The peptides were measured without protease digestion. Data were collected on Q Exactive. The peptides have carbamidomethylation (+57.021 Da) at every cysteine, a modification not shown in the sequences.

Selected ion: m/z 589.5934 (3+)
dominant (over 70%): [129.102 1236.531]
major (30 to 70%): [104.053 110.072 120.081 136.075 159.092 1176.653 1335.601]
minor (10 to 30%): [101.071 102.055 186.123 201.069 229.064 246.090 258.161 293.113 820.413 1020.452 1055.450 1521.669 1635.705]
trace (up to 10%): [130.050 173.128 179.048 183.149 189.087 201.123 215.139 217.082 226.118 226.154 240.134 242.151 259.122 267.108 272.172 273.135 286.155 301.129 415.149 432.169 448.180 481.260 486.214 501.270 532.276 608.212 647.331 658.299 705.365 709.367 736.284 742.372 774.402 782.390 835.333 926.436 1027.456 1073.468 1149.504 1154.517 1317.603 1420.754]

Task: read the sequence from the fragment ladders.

The precursor ion (m/z 589.5934, charge 3+) has a neutral mass of 1765.758 Da.

y ladder as read from the C-terminus, with water plus a proton (19.018) as the base:
y(n) 448.180: +429.162 = a gap that this step does not resolve
y(n) 608.212: +160.032 = C(+57.02)
y(n) 736.284: +128.072 = Q
y(n) 835.333: +99.049 = V
y(n) 1020.452: +185.119 = a gap that may be G + K (this step gives no order)
y(n) 1149.504: +129.052 = E
y(n) 1236.531: +87.027 = S
y(n) 1335.601: +99.070 = V
y(n) 1521.669: +186.068 = W
y(n) 1635.705: +114.036 = N
From the last y ion up to MH+: 131.06 = M

b series (read from the N-terminus; start 1.007, a proton):
b2 246.090: +245.083 = a gap that may be M + N (this step gives no order)
b3 432.169: +186.079 = W

These steps get as far as MNWVSE(185.119 Da)VQC(429.162 Da), leaving the gaps open.

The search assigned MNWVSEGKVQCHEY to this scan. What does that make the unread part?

185.119 = GK (calculated 185.116)
429.162 = HEY (calculated 429.165)
Calculated mass 1765.755 Da; observed 1765.758 Da.

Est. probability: 0.99
Fragment annotation: y3 (448.18) | y4 (608.21) | y5 (736.28) | y6 (835.33) | y8 (1020.45) | y9 (1149.50) | y10 (1236.53) | y11 (1335.60) | y12 (1521.67) | y13 (1635.71) | b2 (246.09) | b3 (432.17) | y2-H2O (293.11) | y11-H2O (1317.60) | b2-NH3 (229.06) | b3-NH3 (415.15) | internal-GK (186.12) | internal-SE-CO (189.09) | internal-SE (217.08) | internal-WV-CO (258.16) | internal-HE (267.11) | internal-NW-CO (273.14) | internal-WV (286.16) | internal-NW (301.13) | immonium Q (101.07) | immonium E (102.06) | immonium M (104.05) | immonium H (110.07) | immonium Y (136.08) | immonium W (159.09)